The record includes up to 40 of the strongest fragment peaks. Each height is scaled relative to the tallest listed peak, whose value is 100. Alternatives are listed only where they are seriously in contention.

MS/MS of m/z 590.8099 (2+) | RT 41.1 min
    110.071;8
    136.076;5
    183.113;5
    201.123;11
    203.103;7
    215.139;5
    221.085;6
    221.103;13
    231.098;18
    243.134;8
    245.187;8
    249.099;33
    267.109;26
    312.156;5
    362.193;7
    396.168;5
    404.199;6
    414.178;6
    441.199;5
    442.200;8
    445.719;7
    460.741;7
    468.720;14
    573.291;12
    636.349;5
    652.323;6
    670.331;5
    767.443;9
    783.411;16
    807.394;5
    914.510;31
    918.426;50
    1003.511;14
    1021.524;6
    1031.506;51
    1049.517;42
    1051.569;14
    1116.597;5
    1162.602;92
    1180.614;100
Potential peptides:
1. EHFKQHELL, probability 99%
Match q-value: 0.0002 | Precursor neutral mass: 1179.605 Da | Order taken from the database: K4-Q5
Ions assigned: y(2) at 245.19; y(6) at 767.44; y(7) at 914.51; y(8) at 1051.57; b(2) at 267.11; b(3) at 414.18; b(5) at 670.33; b(6) at 807.39; b(6)(2+) at 404.20; b(7)(2+) at 468.72; b(8) at 1049.52; b(2)-H2O at 249.10; b(3)-H2O at 396.17; b(5)-H2O at 652.32; b(7)-H2O at 918.43; b(8)-H2O at 1031.51; a(8) at 1021.52; p at 1180.61; int. EL-CO at 215.14; int. EL at 243.13; Imm-H at 110.07

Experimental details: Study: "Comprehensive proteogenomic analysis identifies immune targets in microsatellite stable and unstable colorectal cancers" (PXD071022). Sampled organism(s): Homo sapiens. Conditions of this sample: material: primary tumor tissue (colon); clinical group: colorectal adenocarcinoma; extract: HLA class I peptides (W6/32 immunoprecipitation). The samples were not digested with a protease. Measurements were performed with Orbitrap Ascend as the instrument.